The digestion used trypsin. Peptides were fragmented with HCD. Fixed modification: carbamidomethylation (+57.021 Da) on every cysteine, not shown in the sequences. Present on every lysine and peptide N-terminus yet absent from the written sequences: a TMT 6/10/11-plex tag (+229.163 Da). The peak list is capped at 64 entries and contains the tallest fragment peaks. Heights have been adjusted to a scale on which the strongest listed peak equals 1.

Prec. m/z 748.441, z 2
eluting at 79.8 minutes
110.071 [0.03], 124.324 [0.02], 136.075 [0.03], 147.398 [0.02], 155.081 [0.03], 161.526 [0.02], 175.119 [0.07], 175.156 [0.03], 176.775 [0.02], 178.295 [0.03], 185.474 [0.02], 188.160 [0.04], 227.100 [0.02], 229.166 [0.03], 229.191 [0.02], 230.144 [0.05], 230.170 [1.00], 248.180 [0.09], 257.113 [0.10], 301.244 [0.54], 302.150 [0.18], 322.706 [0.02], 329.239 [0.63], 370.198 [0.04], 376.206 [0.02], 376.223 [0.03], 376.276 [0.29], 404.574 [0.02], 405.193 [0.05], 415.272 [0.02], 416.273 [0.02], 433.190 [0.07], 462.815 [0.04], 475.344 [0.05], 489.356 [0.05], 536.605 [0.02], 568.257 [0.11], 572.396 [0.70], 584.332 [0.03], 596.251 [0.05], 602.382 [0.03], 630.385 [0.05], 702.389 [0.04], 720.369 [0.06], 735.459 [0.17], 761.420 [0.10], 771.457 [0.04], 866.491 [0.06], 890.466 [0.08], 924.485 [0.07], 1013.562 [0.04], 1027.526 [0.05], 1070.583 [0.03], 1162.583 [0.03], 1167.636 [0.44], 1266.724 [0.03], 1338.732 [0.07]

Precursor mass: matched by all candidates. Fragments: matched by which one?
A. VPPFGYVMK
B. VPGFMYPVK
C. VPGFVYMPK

B = VPGFMYPVK.

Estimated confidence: almost certain, 99%
Peak labels:
376.276	y1+
475.344	y2+
572.396	y3+
735.459	y4+
866.491	y5+
1013.562	y6+
1070.583	y7+
1167.636	y8+
584.332	y8++
329.239	b1+
630.385	b4+
761.420	b5+
924.485	b6+
301.244	a1+
602.382	a4+
155.081	int(PG)
302.150	int(PGF)
433.190	int(PGFM)
596.251	int(PGFMY)
136.075	Y immonium
230.170	cleaved tag